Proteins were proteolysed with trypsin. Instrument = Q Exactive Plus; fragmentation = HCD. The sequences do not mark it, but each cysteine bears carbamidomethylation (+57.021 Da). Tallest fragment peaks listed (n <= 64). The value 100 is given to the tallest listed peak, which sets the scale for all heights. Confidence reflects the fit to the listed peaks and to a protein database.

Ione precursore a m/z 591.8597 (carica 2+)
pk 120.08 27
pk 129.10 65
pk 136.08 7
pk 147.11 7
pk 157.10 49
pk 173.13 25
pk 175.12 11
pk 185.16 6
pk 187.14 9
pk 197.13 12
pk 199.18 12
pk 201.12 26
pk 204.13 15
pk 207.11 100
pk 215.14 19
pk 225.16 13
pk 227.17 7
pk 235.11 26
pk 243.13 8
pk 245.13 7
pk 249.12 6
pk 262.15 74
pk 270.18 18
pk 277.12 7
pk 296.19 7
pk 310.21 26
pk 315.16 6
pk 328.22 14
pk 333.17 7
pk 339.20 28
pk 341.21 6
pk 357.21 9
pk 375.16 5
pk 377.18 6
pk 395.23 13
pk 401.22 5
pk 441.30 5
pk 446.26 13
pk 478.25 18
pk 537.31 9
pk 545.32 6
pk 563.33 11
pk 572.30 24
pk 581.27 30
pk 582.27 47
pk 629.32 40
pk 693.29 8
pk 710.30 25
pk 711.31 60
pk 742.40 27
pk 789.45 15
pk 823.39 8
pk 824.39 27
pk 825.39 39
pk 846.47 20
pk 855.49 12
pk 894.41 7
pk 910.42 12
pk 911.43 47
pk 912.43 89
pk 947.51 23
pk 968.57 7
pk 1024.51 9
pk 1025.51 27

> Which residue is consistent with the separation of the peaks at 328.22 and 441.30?
Difference 113.08, in line with leucine or isoleucine (L/I) (residue mass 113.08).

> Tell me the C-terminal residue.
Lysine, i.e. K.

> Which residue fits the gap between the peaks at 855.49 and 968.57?
The gap amounts to 113.08; the matching residue is leucine or isoleucine (L/I) at residue mass 113.08.

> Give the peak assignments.
y1	147.11
y2	204.13
y6	572.30
y7	629.32
y7²⁺	315.16
y8	742.40
y9	855.49
y10	968.57
b2	215.14
b3	328.22
b4	441.30
y1-H2O	129.10
b2-H2O	197.13
b3-H2O	310.21
a2	187.14

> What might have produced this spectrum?
ITLLLGPPSSGK [near certain]

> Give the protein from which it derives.
ABC transporter domain-containing protein (AXG93_673s1320, A0A176WKS9), residues 207 to 218.

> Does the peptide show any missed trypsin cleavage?
Zero missed sites.

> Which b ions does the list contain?
b2, b3 and b4.

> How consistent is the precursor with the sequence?
We calculate m/z 591.8583, so the error is +2.4 ppm.